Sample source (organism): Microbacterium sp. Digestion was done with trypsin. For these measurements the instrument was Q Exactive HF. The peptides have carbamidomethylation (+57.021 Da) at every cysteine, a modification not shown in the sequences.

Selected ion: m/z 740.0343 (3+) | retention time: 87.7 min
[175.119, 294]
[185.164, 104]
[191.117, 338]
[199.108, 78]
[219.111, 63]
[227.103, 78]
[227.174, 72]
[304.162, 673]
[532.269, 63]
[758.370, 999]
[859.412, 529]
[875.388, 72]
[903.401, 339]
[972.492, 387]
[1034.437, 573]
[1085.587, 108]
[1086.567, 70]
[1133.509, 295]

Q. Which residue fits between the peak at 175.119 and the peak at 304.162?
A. The separation is 129.043, consistent with glutamate (E) at residue mass 129.043.

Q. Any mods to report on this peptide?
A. No, nothing to report.

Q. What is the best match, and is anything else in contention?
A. MTHQYELMVILTPEIDER
ID confidence: 0.99

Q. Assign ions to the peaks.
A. 175.12 is y1, 199.11 is TP internal, 227.10 is PE internal, 227.17 is IL internal, 304.16 is y2, 532.27 is y4, 758.37 is y6, 859.41 is y7, 903.40 is b7, 972.49 is y8, 1034.44 is b8, 1085.59 is y9, 1133.51 is b9

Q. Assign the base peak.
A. For m/z 758.370, the assignment is y6: the last 6 residues (PEIDER), charge 1+.